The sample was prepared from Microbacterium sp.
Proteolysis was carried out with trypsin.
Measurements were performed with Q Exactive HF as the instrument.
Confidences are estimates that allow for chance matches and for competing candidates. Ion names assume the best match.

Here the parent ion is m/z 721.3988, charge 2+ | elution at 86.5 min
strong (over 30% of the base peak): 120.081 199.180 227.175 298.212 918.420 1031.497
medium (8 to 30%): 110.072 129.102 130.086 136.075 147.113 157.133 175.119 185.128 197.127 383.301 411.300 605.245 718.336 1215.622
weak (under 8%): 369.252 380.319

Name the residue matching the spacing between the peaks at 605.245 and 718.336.
They sit 113.091 apart, and that matches leucine or isoleucine (L/I) (residue mass 113.084).

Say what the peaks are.
147.113	y1
605.245	y5
718.336	y6
918.420	y8
1031.497	y9
1215.622	y11
227.175	b2
298.212	b3
411.300	b4
129.102	y1-H2O
130.086	y1-NH3
199.180	a2
383.301	a4
157.133	LA-CO internal
185.128	LA internal

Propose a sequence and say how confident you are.
ILAIIAELNNDDK, 99%

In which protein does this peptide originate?
Proline--tRNA ligase (proS, A0A147F6R9, Microbacterium testaceum), residues 483 to 495; number of other genes with the same peptide: 2.

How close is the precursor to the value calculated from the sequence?
The calculated m/z comes out at 721.3985, for an error of +0.4 ppm.

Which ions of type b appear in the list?
b2, b3 and b4.

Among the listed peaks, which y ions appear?
y1, y5, y6, y8, y9 and y11.